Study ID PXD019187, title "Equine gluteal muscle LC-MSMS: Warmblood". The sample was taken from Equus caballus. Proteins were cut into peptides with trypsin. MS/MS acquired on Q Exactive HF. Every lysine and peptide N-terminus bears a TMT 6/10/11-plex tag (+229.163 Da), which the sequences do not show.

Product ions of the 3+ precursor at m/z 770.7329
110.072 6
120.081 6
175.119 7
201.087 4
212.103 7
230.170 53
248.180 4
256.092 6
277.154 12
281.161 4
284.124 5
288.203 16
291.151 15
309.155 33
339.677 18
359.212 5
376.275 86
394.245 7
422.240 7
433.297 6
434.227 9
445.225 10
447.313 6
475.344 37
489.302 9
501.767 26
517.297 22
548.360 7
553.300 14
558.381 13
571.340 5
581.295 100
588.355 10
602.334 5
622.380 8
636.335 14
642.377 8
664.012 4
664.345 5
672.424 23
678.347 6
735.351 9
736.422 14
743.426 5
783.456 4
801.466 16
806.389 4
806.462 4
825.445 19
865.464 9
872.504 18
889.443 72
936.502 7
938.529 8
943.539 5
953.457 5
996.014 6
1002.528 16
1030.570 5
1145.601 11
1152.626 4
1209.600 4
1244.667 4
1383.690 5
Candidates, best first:
#1 M[+15.9949]GFPPNIVDSAAENM[+15.9949]VK [99%]
PTMs: oxidation on M1 and oxidation on M15
Molecular formula: C95[13C]8H166N22[15N]2O31S2
Calculated monoisotopic mass: 2309.1801 Da
Precursor error: -1.4 ppm
Bonds covered: 12 of 16
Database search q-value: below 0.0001
Measured neutral mass: 2309.177 Da
Ion assignments:
110.072 6 unassigned
120.081 6 F immonium
175.119 7 unassigned
201.087 4 int(AE)
212.103 7 int(PN)
230.170 53 cleaved tag
248.180 4 unassigned
256.092 6 unassigned
277.154 12 unassigned
281.161 4 unassigned
284.124 5 unassigned
288.203 16 unassigned
291.151 15 unassigned
309.155 33 int(PPN)
339.677 18 unassigned
359.212 5 unassigned
376.275 86 y1
394.245 7 unassigned
422.240 7 int(PPNI)
433.297 6 unassigned
434.227 9 b2
445.225 10 unassigned
447.313 6 unassigned
475.344 37 y2
489.302 9 unassigned
501.767 26 unassigned
517.297 22 b3-CH4SO
548.360 7 unassigned
553.300 14 a3
558.381 13 y3-CH4SO
571.340 5 unassigned
581.295 100 b3
588.355 10 unassigned
602.334 5 unassigned
622.380 8 y3
636.335 14 int(PPNIVD)
642.377 8 unassigned
664.012 4 unassigned
664.345 5 unassigned
672.424 23 y4-CH4SO
678.347 6 b4
735.351 9 unassigned
736.422 14 y4
743.426 5 unassigned
783.456 4 unassigned
801.466 16 y5-CH4SO
806.389 4 unassigned
806.462 4 unassigned
825.445 19 b6-CH4SO
865.464 9 y5
872.504 18 y6-CH4SO
889.443 72 b6
936.502 7 y6
938.529 8 b7-CH4SO
943.539 5 y7-CH4SO
953.457 5 unassigned
996.014 6 unassigned
1002.528 16 b7
1030.570 5 y8-CH4SO
1145.601 11 y9-CH4SO
1152.626 4 b9-CH4SO
1209.600 4 y9
1244.667 4 y10-CH4SO
1383.690 5 unassigned